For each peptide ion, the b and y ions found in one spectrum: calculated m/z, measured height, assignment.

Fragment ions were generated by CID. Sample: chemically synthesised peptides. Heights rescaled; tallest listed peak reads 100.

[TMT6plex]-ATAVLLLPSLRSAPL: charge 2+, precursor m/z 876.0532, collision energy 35
301.21 9% (b1), 402.26 15% (b2), 473.29 34% (b3), 543.32 3% (y5), 572.36 54% (b4), 656.41 3% (y6), 682.95 13% (b11^2+), 685.44 68% (b5), 726.46 13% (b12^2+), 743.44 4% (y7),
761.98 41% (b13^2+), 798.53 80% (b6), 810.51 29% (b14^2+), 840.49 100% (y8), 911.61 50% (b7), 953.58 56% (y9), 1066.66 51% (y10), 1095.70 1% (b9), 1179.75 55% (y11), 1278.81 22% (y12),
1349.85 13% (y13), 1450.90 18% (y14), 1451.91 10% (b12), 1522.95 8% (b13)

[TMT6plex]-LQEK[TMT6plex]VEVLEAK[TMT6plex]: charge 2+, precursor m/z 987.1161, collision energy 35
343.25 14% (b1), 376.28 57% (y1), 447.31 100% (y2), 471.31 14% (b2), 576.36 43% (y3), 593.37 29% (b6^2+), 600.36 29% (b3), 642.90 29% (b7^2+), 687.44 57% (y8^2+), 689.44 71% (y4),
699.44 29% (b8^2+), 763.96 57% (b9^2+), 788.51 86% (y5), 799.48 43% (b10^2+), 815.99 57% (y10^2+), 917.55 71% (y6), 957.61 71% (b4), 1016.62 57% (y7), 1056.68 57% (b5), 1185.72 100% (b6),
1284.79 86% (b7), 1373.88 43% (y8), 1397.88 57% (b8), 1502.92 29% (y9), 1526.92 100% (b9), 1597.96 43% (b10), 1630.98 29% (y10)

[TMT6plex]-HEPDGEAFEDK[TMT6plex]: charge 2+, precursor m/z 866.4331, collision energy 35
367.23 33% (b1), 376.28 47% (y1), 491.30 10% (y2), 496.27 52% (b2), 618.80 2% (y9^2+), 620.35 5% (y3), 708.35 83% (b4), 765.37 5% (b5), 767.41 10% (y4), 838.45 22% (y5),
894.42 13% (b6), 965.45 6% (b7), 967.49 2% (y6), 1024.51 100% (y7), 1112.52 5% (b8), 1139.54 4% (y8), 1236.59 93% (y9), 1241.56 8% (b9), 1356.59 44% (b10), 1365.64 11% (y10)

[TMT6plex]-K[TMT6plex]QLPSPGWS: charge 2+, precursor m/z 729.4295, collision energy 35
292.13 5% (y2), 349.15 1% (y3), 446.20 38% (y4), 463.32 4% (b4^2+), 506.83 43% (b5^2+), 533.24 3% (y5), 555.36 2% (b6^2+), 583.87 63% (b7^2+), 587.43 11% (b1), 630.29 17% (y6),
676.91 100% (b8^2+), 743.37 4% (y7), 828.57 56% (b3), 871.43 2% (y8), 925.62 2% (b4), 1012.66 48% (b5), 1166.73 4% (b7)

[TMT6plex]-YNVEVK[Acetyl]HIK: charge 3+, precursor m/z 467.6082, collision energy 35
147.11 10% (y1), 199.13 1% (y3^2+), 260.20 14% (y2), 284.18 10% (y4^2+), 333.72 35% (y5^2+), 393.23 10% (b1), 397.26 36% (y3), 398.24 28% (y6^2+), 447.77 21% (y7^2+), 502.78 4% (b6^2+),
504.80 11% (y8^2+), 507.28 100% (b2), 567.36 73% (y4), 571.31 69% (b7^2+), 606.34 100% (b3), 627.86 71% (b8^2+), 666.43 96% (y5), 735.39 59% (b4), 795.47 46% (y6), 834.46 7% (b5),
894.54 2% (y7), 1004.56 7% (b6), 1141.62 1% (b7)

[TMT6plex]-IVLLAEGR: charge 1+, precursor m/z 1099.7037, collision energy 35
343.25 23% (b1), 361.18 1% (y3), 442.32 44% (b2), 545.30 6% (y5), 555.41 98% (b3), 658.39 6% (y6), 668.49 100% (b4), 739.53 84% (b5), 757.46 7% (y7), 868.57 98% (b6),
925.59 51% (b7)

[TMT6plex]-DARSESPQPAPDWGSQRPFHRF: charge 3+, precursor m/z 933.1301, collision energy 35
345.20 3% (b1), 416.23 3% (b2), 537.78 1% (y8^2+), 550.78 1% (b8^2+), 572.34 1% (b3), 599.31 5% (b9^2+), 634.83 4% (b10^2+), 659.37 100% (b4), 703.37 9% (y5), 740.87 10% (b12^2+),
765.37 4% (y12^2+), 788.41 8% (b5), 833.90 3% (b13^2+), 849.42 5% (y14^2+), 859.47 3% (y6), 875.44 1% (b6), 905.93 1% (b15^2+), 913.45 14% (y15^2+), 1005.49 22% (y17^2+), 1048.01 4% (b17^2+),
1070.01 1% (y18^2+), 1100.55 4% (b8), 1113.53 4% (y19^2+), 1170.07 3% (b19^2+), 1227.10 6% (y21^2+), 1268.64 1% (b10), 1317.66 4% (y10), 1480.72 23% (b12)

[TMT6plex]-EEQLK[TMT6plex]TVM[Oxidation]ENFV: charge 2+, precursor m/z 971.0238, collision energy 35
359.21 7% (b1), 488.26 13% (b2), 508.24 1% (y4), 594.36 11% (b6^2+), 616.31 12% (b3), 643.89 31% (b7^2+), 655.28 2% (y5), 663.37 3% (y9^2+), 717.41 15% (b8^2+), 727.40 1% (y10^2+),
729.40 12% (b4), 754.34 4% (y6), 781.93 33% (b9^2+), 791.92 2% (y11^2+), 838.95 80% (b10^2+), 855.39 4% (y7), 912.48 100% (b11^2+), 1086.66 20% (b5), 1187.70 7% (b6), 1212.65 8% (y8),
1286.77 16% (b7), 1325.73 3% (y9), 1433.81 1% (b8), 1453.79 6% (y10), 1562.85 1% (b9), 1582.83 2% (y11)

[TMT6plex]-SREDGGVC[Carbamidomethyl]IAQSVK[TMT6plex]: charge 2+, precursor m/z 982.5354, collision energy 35
376.28 16% (y1), 473.30 5% (b2), 475.34 5% (y2), 545.76 1% (b8^2+), 562.38 10% (y3), 602.35 6% (b3), 624.35 1% (y10^2+), 690.43 5% (y4), 701.85 4% (b11^2+), 717.37 95% (b4),
745.37 5% (b12^2+), 746.39 2% (y12^2+), 761.47 11% (y5), 774.39 4% (b5), 794.90 3% (b13^2+), 824.44 3% (y13^2+), 831.42 2% (b6), 874.56 8% (y6), 930.48 8% (b7), 1034.59 6% (y7),
1090.51 2% (b8), 1133.66 2% (y8), 1190.68 4% (y9), 1203.60 5% (b9), 1247.70 100% (y10), 1274.64 6% (b10), 1362.72 8% (y11), 1402.69 7% (b11), 1489.73 4% (b12), 1491.77 3% (y12),
1588.80 12% (b13)